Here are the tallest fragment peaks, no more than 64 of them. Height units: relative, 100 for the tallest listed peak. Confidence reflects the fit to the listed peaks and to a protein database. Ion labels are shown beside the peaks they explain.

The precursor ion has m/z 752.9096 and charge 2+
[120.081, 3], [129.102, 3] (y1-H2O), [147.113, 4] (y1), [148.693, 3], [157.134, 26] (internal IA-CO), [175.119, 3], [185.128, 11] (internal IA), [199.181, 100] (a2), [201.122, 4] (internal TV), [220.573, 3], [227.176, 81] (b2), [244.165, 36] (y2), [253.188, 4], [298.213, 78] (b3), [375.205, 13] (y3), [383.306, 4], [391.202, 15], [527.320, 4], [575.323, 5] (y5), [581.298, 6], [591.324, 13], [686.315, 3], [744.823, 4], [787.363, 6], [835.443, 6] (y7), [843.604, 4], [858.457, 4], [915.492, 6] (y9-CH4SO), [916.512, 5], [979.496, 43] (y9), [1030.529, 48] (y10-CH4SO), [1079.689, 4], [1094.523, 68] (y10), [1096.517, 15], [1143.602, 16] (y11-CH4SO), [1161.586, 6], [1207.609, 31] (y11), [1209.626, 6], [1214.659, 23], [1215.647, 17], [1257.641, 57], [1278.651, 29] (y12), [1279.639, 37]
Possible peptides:
- IIAIDGSM(ox)ITVMPK, 60%
- IIAIDGSMITVM(ox)PK, 40%
Too few site-determining ions to place the modification firmly.
Measured neutral mass: 1503.805 Da

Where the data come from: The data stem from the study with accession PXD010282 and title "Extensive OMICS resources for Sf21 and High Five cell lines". Species in the dataset: Spodoptera frugiperda and Trichoplusia ni. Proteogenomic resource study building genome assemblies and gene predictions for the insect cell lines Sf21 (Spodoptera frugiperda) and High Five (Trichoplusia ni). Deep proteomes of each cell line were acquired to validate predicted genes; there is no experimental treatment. Cleaved with trypsin. Charge deconvolution was applied to those fragments whose charge was readable.